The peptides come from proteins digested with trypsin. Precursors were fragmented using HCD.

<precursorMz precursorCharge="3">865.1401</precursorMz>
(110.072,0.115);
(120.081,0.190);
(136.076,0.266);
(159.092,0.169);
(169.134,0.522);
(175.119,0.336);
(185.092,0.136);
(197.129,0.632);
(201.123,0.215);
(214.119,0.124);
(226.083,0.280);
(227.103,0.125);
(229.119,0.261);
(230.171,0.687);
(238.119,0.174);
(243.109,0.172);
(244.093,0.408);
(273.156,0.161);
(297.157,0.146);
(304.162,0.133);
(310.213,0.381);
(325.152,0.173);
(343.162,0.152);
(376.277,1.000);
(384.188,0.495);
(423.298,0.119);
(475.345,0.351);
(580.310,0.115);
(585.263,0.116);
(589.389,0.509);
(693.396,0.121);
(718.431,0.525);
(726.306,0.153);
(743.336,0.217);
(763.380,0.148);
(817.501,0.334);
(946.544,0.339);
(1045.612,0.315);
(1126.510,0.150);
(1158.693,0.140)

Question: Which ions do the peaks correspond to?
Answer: {"376.277": "y1", "230.171": "whole tag", "197.129": "int(PV)", "718.431": "y4", "169.134": "int(PV-CO)", "589.389": "y3", "384.188": "int(QSAP)", "244.093": "b2", "310.213": "int(PVL)", "475.345": "y2", "946.544": "y6", "817.501": "y5", "1045.612": "y7", "226.083": "b2-H2O", "229.119": "int(VE)", "743.336": "b7", "201.123": "int(VE-CO)", "325.152": "b3-H2O", "243.109": "int(NQ)", "726.306": "b7-NH3", "343.162": "b3", "1126.510": "b11", "297.157": "int(AQP)", "1158.693": "y8", "185.092": "int(PS)", "214.119": "int(NV)", "423.298": "int(PVLI)", "585.263": "b5", "580.310": "int(PSAQPV)"}

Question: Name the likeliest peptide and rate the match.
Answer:
* ENVNQSAPSAQPVLIVEVENVK(+229.16): 99%

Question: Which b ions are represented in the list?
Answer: b2, b3, b5, b7 and b11.

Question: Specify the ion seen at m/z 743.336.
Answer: What appears at m/z 743.336 is b7, namely the first 7 residues (ENVNQSA), charge 1+.